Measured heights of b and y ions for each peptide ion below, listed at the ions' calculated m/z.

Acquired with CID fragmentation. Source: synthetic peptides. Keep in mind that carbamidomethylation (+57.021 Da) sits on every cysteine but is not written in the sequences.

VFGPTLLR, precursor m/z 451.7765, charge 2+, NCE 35
175.119	40 = y1+
247.144	320 = b2+
288.203	30 = y2+
300.197	30 = y5++
304.166	70 = b3+
328.708	50 = y6++
401.287	30 = y3+
402.242	70 = y7++
502.335	20 = y4+
599.388	120 = y5+
615.350	10 = b6+
656.409	999 = y6+
728.434	10 = b7+
803.477	60 = y7+

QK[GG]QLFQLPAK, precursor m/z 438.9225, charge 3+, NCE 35
147.113	10 = y1+
214.647	20 = y4++
218.150	20 = y2+
250.135	10 = b3++
278.676	70 = y5++
306.677	70 = b4++
315.203	250 = y3+
352.211	200 = y6++
371.204	609 = b2+
380.211	390 = b5++
408.753	60 = y7++
428.287	470 = y4+
444.240	20 = b6++
472.782	30 = y8++
499.262	40 = b3+
500.782	110 = b7++
556.345	999 = y5+
584.827	30 = b9++
593.851	90 = y9++
612.346	50 = b4+
703.414	180 = y6+
759.415	30 = b5+
816.498	20 = y7+

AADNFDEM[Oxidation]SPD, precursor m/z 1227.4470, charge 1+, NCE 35
594.208	30 = y5+
634.247	90 = b6+
709.234	60 = y6+
763.289	170 = b7+
856.303	80 = y7+
910.325	400 = b8+
970.346	120 = y8+
997.357	999 = b9+
1085.373	70 = y9+
1094.410	100 = b10+
1156.410	20 = y10+

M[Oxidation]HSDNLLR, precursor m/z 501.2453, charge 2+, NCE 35
175.119	40 = y1+
285.102	380 = b2+
288.203	50 = y2+
372.134	50 = b3+
401.287	30 = y3+
427.728	110 = y7++
487.161	90 = b4+
515.330	170 = y4+
601.203	20 = b5+
630.357	180 = y5+
714.288	40 = b6+
717.389	999 = y6+
827.372	80 = b7+
854.448	60 = y7+

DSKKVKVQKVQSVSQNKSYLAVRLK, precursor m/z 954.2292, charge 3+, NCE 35
331.161	26 = b3+
416.298	66 = y3+
459.256	79 = b4+
515.366	39 = y4+
539.343	13 = y9++
558.325	197 = b5+
586.404	131 = y5+
596.364	13 = y10++
634.888	39 = b11++
678.404	13 = b12++
686.420	66 = b6+
699.488	105 = y6+
703.909	92 = y12++
727.938	118 = b13++
753.444	39 = y13++
771.454	53 = b14++
785.488	92 = b7+
796.960	118 = y14++
835.483	92 = b15++
860.989	145 = y15++
862.551	224 = y7+
892.505	131 = b16++
910.523	460 = y16++
913.547	145 = b8+
974.571	197 = y17++
1000.068	53 = b18++
1038.600	250 = y18++
1041.641	66 = b9+
1077.678	131 = y9+
1081.600	131 = b19++
1088.134	710 = y19++
1138.142	171 = b20++
1140.710	79 = b10+
1152.182	999 = y20++
1173.661	92 = b21++
1191.721	158 = y10+
1201.716	973 = y21++
1223.195	171 = b22++
1265.763	381 = y22++
1268.769	53 = b11+
1301.245	26 = b23++
1319.779	79 = y11+
1329.811	13 = y23++
1355.801	26 = b12+
1357.787	26 = b24++
1406.811	197 = y12+
1454.869	66 = b13+
1505.880	39 = y13+
1541.901	26 = b14+
1592.912	66 = y14+
1720.970	39 = y15+

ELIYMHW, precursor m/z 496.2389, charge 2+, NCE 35
205.097	170 = y1+
243.134	80 = b2+
318.634	30 = y4++
342.156	280 = y2+
356.218	60 = b3+
375.176	210 = y5++
394.194	50 = b6++
431.718	50 = y6++
473.197	689 = y3+
519.281	20 = b4+
636.260	999 = y4+
749.344	150 = y5+
787.381	160 = b6+
862.428	10 = y6+

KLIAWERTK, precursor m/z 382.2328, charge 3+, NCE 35
202.634	50 = y3++
360.195	50 = y5++
395.714	100 = y6++
404.262	25 = y3+
426.307	50 = b4+
452.256	524 = y7++
499.793	50 = b8++
508.798	999 = y8++
533.304	50 = y4+
790.421	50 = y6+

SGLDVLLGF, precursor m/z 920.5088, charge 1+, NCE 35
336.192	20 = y3+
373.172	100 = b4+
472.240	110 = b5+
585.324	659 = b6+
698.408	999 = b7+
755.430	549 = b8+

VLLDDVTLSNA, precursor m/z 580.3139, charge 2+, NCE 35
204.098	200 = y2+
291.130	439 = y3+
326.244	80 = b3+
404.214	599 = y4+
441.271	120 = b4+
505.262	160 = y5+
556.298	360 = b5+
655.366	80 = b6+
719.357	80 = y7+
756.414	999 = b7+
869.498	839 = b8+
956.530	839 = b9+
1070.573	120 = b10+

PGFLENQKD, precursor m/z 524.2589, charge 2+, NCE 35
155.081	170 = b2+
262.140	280 = y2+
302.150	999 = b3+
373.688	40 = y6++
390.198	110 = y3+
415.234	689 = b4+
447.222	120 = y7++
457.740	420 = b8++
475.733	40 = y8++
504.241	719 = y4+
544.277	909 = b5+
633.284	919 = y5+
658.320	220 = b6+
746.368	829 = y6+
786.378	589 = b7+
893.436	619 = y7+
914.473	150 = b8+
950.458	769 = y8+

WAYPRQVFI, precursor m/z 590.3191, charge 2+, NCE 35
258.124	250 = b2+
279.170	220 = y2+
401.703	20 = b6++
421.187	260 = b3+
451.238	100 = b7++
461.761	300 = y7++
497.279	10 = y8++
506.297	20 = y4+
518.240	30 = b4+
524.772	999 = b8++
674.341	20 = b5+
759.451	689 = y6+
802.399	40 = b6+
901.468	390 = b7+
922.515	420 = y7+
993.552	30 = y8+
1048.536	90 = b8+